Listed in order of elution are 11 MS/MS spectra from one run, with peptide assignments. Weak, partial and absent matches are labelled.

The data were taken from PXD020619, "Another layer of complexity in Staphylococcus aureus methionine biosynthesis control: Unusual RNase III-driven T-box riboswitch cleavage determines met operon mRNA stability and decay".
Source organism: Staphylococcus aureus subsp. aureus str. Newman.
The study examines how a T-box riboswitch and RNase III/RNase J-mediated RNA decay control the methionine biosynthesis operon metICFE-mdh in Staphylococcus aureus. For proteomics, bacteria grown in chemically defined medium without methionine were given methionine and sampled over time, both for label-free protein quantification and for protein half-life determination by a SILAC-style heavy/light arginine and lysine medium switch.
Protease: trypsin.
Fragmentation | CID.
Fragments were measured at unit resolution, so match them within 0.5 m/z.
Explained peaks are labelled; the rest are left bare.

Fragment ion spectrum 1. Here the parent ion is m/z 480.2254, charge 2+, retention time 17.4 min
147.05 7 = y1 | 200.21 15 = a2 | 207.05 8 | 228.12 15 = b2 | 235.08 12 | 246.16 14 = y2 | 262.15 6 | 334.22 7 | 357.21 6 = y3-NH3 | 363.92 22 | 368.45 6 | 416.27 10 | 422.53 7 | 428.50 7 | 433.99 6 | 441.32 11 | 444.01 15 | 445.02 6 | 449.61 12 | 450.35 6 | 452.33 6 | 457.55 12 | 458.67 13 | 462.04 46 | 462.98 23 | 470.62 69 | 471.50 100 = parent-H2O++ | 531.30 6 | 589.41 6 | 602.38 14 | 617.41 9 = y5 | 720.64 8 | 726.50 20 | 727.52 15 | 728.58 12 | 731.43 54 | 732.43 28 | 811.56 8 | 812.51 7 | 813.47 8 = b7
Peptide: (+26)-NSDNEQVK
P(correct): 0.85
Close rivals: none
Calculated monoisotopic mass: 958.4356 Da | Cleavages seen: 4 of 7

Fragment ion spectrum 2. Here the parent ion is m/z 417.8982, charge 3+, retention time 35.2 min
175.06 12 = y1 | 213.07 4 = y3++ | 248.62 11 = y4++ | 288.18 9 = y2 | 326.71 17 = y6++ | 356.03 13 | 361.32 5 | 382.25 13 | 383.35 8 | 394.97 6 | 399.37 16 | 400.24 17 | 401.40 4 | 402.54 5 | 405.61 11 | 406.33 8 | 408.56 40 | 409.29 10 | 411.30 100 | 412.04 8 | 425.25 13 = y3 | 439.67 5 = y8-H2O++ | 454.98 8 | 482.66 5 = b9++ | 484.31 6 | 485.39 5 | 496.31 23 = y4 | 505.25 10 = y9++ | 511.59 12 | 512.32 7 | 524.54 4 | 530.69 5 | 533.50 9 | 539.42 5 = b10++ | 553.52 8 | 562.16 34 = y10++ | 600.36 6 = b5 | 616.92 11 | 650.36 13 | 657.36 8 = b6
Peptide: KNIEN(deam)GVAHIR
P(correct): 0.95
Close rivals: none
Calculated monoisotopic mass: 1250.6731 Da | Cleavages seen: 8 of 10

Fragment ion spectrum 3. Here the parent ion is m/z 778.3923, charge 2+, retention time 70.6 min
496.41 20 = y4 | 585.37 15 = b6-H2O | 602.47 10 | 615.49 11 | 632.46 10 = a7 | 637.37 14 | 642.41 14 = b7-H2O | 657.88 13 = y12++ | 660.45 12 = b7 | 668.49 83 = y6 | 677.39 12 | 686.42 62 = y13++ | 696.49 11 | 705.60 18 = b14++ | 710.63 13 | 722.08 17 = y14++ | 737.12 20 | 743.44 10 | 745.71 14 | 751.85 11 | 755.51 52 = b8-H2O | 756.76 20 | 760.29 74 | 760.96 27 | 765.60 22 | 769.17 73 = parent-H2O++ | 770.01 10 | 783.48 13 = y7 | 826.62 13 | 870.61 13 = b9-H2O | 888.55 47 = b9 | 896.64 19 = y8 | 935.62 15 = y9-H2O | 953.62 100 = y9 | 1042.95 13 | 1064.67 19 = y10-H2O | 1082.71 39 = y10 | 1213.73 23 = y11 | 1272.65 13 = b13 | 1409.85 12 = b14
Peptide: LAGTMEGLN(deam)GDVIHK
P(correct): 0.99
Close rivals: none
Calculated monoisotopic mass: 1554.7712 Da | Cleavages seen: 12 of 14

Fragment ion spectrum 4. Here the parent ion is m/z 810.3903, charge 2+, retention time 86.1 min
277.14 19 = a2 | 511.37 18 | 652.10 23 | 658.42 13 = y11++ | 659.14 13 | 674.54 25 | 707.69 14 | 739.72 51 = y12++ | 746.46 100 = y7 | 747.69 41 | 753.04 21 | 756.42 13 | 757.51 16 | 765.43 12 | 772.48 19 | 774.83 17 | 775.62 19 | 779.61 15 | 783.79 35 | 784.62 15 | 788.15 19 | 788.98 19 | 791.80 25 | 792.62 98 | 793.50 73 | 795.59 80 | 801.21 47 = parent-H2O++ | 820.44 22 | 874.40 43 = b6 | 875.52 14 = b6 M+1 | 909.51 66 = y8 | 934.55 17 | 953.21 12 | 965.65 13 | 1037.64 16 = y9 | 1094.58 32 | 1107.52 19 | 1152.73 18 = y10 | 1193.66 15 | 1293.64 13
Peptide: (+26)-DYYDKYPGQFVAK
P(correct): 0.75
Close rivals: none

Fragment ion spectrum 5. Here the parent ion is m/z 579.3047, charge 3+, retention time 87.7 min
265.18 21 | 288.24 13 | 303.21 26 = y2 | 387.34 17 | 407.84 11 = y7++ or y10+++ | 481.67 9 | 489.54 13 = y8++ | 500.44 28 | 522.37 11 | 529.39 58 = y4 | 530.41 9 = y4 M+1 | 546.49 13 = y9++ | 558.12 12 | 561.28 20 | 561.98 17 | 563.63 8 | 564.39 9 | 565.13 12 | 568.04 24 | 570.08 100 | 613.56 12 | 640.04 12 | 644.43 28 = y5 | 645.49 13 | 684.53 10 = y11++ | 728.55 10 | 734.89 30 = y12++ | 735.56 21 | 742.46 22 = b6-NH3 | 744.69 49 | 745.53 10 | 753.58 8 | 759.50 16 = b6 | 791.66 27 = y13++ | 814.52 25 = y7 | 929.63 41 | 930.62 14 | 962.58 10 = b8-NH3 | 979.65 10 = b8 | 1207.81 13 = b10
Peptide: (+26)-KLTFENYGLDPEKR
P(correct): 0.85
Close rivals: none
Calculated monoisotopic mass: 1734.8941 Da | Cleavages seen: 10 of 13

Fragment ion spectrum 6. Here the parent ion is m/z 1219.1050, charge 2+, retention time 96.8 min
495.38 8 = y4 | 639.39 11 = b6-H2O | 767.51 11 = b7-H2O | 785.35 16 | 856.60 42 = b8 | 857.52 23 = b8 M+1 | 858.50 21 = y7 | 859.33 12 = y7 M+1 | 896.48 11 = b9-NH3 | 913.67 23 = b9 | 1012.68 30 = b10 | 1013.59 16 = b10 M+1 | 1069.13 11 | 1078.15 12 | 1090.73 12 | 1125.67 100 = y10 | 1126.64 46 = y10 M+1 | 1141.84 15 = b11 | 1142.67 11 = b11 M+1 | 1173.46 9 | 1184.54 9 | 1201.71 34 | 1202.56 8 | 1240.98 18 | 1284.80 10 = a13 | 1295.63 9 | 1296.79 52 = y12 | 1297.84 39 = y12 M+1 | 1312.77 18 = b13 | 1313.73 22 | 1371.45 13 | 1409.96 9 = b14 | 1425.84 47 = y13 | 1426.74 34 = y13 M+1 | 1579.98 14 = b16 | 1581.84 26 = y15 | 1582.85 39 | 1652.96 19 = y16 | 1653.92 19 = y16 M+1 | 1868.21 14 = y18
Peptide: (cam)-IINATSQAGVEGNPGLSLYC(cam)STK
P(correct): 0.35
Close rivals: none

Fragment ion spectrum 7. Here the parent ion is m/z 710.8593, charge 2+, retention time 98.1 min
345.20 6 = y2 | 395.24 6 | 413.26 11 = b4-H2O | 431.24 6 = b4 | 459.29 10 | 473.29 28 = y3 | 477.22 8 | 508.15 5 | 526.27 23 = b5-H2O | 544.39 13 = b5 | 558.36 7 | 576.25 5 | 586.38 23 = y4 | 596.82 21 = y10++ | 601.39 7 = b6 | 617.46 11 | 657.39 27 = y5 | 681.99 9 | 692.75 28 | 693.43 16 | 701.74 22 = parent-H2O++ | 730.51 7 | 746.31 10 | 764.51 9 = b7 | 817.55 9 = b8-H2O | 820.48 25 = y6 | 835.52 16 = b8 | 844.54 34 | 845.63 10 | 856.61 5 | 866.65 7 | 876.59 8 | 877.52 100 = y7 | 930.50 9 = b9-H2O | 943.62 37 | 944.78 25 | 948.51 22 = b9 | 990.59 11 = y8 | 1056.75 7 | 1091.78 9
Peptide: DITTLGYAIQC(cam)R(+10)
P(correct): 0.99
Close rivals: none
Calculated monoisotopic mass: 1419.7056 Da | Cleavages seen: 8 of 11

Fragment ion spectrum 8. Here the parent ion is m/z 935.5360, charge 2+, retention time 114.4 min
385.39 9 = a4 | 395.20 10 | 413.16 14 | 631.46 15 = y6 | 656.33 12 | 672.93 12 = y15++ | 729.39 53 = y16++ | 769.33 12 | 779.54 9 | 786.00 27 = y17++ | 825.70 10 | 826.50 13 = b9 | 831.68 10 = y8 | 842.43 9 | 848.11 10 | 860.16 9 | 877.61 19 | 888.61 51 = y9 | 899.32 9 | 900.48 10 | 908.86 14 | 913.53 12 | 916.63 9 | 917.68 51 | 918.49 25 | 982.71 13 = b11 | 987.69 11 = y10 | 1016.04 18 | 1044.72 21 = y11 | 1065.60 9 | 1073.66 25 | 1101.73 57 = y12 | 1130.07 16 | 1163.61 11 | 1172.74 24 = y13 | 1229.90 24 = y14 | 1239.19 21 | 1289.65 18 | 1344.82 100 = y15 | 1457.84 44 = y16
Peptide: SVLIIN(deam)GAGGVGSIATQIAK
P(correct): 0.99
Close rivals: none
Calculated monoisotopic mass: 1869.0571 Da | Cleavages seen: 11 of 19

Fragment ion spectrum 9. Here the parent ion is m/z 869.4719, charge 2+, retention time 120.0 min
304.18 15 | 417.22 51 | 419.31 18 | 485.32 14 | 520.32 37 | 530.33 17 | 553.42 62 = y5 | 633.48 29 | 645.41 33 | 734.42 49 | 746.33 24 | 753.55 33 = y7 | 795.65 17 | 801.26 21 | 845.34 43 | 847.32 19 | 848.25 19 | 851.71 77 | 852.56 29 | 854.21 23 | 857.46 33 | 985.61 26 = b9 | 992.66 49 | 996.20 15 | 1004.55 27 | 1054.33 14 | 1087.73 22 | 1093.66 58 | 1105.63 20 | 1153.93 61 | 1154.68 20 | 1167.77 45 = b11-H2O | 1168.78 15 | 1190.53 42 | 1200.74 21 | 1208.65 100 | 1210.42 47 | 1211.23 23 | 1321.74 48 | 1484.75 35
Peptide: IVEEVMNAVSIPVMAK(+8)
P(correct): 0.55
Close rivals: none

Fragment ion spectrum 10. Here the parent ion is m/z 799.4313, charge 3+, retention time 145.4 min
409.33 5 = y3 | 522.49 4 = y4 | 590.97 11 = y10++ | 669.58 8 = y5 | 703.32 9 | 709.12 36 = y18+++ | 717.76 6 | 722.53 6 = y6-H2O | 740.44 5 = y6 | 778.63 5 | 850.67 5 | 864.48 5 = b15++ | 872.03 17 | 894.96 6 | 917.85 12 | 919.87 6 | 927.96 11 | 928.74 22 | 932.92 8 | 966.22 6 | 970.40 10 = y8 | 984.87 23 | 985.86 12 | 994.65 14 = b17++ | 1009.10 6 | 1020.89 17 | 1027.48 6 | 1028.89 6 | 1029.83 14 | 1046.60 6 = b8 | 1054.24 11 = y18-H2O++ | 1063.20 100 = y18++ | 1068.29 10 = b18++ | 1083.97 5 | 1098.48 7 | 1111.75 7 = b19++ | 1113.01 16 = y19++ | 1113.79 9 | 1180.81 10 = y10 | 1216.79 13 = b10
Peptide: (cam)-DVPQIIWHGLPLTEAFLFSR
P(correct): 0.85
Close rivals: none
Calculated monoisotopic mass: 2395.2689 Da | Cleavages seen: 11 of 19

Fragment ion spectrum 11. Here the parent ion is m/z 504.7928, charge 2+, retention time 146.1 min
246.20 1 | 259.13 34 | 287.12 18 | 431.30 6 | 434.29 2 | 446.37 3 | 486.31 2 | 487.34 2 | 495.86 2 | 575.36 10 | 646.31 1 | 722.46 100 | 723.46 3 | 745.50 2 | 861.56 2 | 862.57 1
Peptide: no peptide assigned